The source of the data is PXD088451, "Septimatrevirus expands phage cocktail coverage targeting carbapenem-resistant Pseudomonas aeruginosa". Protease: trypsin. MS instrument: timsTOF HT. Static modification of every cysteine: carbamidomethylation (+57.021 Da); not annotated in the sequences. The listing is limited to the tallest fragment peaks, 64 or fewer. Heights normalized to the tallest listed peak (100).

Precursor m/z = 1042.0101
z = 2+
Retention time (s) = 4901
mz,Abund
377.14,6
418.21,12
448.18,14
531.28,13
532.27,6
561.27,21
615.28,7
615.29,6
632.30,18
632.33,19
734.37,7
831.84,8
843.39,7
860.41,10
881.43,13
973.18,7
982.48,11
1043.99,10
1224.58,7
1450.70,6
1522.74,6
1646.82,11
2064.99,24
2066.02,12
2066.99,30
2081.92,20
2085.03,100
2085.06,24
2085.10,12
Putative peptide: FNDALANLNQTFTTLEN[Deamidated]R (more likely than not, 70%)
Observed mass: 2082.006 Da
Identified fragments:
  532.27 y4
  734.37 y6
  881.43 y7
  982.48 y8
  1224.58 y10
  1522.74 y13
  377.14 b3
  448.18 b4
  561.27 b5
  632.30 b6
  1450.70 b13
  615.28 b6-NH3
  1646.82 b15-H2O